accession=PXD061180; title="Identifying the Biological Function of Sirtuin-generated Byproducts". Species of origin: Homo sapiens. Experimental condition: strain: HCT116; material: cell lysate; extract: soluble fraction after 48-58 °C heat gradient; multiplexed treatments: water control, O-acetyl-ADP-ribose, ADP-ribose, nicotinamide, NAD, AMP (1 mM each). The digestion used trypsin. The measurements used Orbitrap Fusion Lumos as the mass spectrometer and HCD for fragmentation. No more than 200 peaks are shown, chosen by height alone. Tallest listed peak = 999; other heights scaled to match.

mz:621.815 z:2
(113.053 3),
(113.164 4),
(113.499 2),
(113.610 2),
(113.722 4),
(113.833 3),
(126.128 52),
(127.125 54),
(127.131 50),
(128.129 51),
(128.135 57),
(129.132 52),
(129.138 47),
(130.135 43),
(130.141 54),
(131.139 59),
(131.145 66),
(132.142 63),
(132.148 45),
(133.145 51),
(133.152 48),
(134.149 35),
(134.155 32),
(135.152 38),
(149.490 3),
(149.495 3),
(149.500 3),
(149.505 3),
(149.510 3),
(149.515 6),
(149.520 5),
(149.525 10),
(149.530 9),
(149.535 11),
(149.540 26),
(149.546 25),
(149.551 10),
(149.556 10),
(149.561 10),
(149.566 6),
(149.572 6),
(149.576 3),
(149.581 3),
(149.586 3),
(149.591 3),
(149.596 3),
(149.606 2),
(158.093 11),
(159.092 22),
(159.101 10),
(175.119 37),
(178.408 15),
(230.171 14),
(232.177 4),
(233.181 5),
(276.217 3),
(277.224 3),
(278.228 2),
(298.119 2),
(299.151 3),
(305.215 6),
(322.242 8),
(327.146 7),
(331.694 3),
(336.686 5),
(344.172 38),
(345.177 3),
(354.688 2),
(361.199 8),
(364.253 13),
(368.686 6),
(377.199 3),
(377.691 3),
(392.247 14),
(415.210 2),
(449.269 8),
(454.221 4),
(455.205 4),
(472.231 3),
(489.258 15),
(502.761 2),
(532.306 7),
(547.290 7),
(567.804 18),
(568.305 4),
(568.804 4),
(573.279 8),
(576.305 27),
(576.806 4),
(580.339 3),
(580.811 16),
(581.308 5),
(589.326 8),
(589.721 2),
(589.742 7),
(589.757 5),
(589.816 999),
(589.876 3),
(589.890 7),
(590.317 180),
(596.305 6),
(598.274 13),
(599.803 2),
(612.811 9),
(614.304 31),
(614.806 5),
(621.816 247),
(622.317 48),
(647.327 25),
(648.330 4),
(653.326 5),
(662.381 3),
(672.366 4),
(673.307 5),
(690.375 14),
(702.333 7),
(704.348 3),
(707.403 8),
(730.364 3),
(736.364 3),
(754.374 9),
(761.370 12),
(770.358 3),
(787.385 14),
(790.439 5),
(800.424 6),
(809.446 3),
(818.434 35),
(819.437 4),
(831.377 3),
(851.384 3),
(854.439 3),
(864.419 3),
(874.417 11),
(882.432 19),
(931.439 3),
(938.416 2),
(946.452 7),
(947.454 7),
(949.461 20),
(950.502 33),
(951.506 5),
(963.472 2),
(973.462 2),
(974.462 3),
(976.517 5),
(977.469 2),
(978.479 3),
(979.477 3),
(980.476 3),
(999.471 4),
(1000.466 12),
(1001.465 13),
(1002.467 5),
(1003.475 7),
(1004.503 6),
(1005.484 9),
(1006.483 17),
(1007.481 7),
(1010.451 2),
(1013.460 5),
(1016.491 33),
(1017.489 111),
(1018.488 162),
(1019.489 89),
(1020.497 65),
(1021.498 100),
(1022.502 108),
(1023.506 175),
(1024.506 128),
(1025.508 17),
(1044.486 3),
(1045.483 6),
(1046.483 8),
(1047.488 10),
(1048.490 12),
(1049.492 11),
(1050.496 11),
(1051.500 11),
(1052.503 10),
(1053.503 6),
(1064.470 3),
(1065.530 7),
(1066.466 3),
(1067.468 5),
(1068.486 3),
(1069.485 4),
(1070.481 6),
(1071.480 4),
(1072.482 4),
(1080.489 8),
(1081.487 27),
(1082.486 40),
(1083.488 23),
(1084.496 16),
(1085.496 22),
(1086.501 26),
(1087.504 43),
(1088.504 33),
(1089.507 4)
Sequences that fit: {"[+304.2071]-SGM[+15.9949]GTQWR": 0.80, "something unlisted": 0.20}
Peak labels: 126.128: reporter, 127.125: reporter, 127.131: reporter, 128.129: reporter, 128.135: reporter, 129.132: reporter, 129.138: reporter, 130.135: reporter, 130.141: reporter, 131.139: reporter, 131.145: reporter, 132.142: reporter, 132.148: reporter, 133.145: reporter, 133.152: reporter, 134.149: reporter, 134.155: reporter, 135.152: reporter, 158.093: y1-NH3, 159.092: imm(W), 175.119: y1, 305.215: intact tag, 344.172: y2-NH3, 345.177: y2-NH3 iso1, 361.199: y2, 364.253: a1, 392.247: b1, 449.269: b2, 472.231: y3-NH3, 489.258: y3, 532.306: b3-CH4SO, 573.279: y4-NH3, 589.326: b4-CH4SO, 589.816: parent-CH4SO(2+), 590.317: parent-CH4SO(2+) iso1, 596.305: b3, 612.811: parent-H2O(2+), 621.816: parent(2+), 622.317: parent(2+) iso1, 647.327: y5, 648.330: y5 iso1, 653.326: b4, 690.375: b5-CH4SO, 730.364: y6-CH4SO, 736.364: b5-H2O, 754.374: b5, 787.385: y7-CH4SO, 818.434: b6-CH4SO, 819.437: b6-CH4SO iso1, 851.384: y7, 854.439: a6, 864.419: b6-H2O, 882.432: b6